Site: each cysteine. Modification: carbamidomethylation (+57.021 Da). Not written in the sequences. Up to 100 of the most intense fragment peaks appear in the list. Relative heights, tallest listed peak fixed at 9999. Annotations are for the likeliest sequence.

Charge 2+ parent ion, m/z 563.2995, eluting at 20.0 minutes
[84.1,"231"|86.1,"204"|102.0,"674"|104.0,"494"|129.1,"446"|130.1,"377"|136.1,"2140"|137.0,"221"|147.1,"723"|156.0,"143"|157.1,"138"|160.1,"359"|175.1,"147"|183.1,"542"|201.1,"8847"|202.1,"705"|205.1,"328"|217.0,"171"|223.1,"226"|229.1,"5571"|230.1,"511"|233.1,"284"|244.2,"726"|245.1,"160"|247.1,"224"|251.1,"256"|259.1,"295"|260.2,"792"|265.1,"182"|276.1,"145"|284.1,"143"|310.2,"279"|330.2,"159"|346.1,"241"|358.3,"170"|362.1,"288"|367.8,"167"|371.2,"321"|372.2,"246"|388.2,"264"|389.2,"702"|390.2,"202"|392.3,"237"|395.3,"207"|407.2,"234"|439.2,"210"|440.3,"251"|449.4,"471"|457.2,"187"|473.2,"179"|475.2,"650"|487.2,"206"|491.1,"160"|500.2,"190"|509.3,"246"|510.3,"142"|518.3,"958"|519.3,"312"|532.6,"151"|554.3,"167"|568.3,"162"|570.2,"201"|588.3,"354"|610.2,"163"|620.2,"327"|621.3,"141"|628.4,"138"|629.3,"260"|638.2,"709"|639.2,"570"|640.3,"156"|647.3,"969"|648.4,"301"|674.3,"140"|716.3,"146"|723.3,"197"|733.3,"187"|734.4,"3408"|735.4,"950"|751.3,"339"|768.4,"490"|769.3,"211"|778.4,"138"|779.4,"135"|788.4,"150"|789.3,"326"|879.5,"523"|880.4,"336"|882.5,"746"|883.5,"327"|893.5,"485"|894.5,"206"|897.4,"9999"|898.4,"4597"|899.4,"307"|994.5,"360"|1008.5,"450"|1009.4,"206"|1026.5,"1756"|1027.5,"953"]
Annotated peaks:
86.1: imm(L/I)
129.1: y1-18
147.1: y1
201.1: a2
229.1: b2
244.2: y2
371.2: y4-17
388.2: y4
638.2: y6-18
879.5: y8-18
882.5: b8
883.5: b8 isotope
897.4: y8
898.4: y8 isotope
994.5: y9
Leading candidate: MPKIHMSGPK
Probability correct: 0.99
Not ruled out: none found
Modifications: none; Monoisotopic mass: 1124.5835 Da; Error: +0.9 ppm; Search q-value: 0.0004; Organism: Homo sapiens; Neutral mass: 1124.584 Da

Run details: Sample species: Homo sapiens. For digestion, trypsin was used. The measurements used Orbitrap Eclipse as the mass spectrometer and HCD for fragmentation. The fragment scans are low resolution (about ±0.5 m/z).